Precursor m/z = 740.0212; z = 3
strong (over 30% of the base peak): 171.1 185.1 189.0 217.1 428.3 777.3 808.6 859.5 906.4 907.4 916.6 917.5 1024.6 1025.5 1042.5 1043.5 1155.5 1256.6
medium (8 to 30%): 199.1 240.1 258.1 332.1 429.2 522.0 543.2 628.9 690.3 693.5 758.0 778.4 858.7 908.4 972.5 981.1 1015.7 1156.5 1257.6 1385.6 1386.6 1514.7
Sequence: GLSEDTTEETLK[Label:13C(6)15N(2)]ESFDGSVR[Label:13C(6)15N(4)]
Confidence: almost certain
PTMs: a heavy SILAC label on K12 and a heavy SILAC label on R20 | Elemental formula: C79[13C]12H146N18[15N]6O39 | Precursor mass error: +0.6 ppm | Taxon: Homo sapiens
Annotated peaks: 171.1 = b2 | 185.1 = y1 | 240.1 = b3-H2O | 258.1 = b3 | 428.3 = y4 | 429.2 = y4 13C | 522.0 = y9++ | 543.2 = y5 | 628.9 = y11++ | 690.3 = y6 | 693.5 = y12++ | 758.0 = y13++ | 777.3 = y7 | 778.4 = y7 13C | 808.6 = y14++ | 858.7 = y15++ | 906.4 = y8 | 907.4 = y8 13C | 916.6 = y16++ | 981.1 = y17++ | 1015.7 = y18-H2O++ | 1024.6 = y18++ | 1042.5 = y9 | 1043.5 = y9 13C | 1155.5 = y10 | 1156.5 = y10 13C | 1256.6 = y11 | 1257.6 = y11 13C | 1385.6 = y12 | 1386.6 = y12 13C | 1514.7 = y13

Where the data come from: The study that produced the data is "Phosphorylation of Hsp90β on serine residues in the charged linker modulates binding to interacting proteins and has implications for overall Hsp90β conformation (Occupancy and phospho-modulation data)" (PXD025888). Source species: Homo sapiens. Analysis was carried out on Orbitrap Fusion. Fragment tolerance: 0.5 m/z.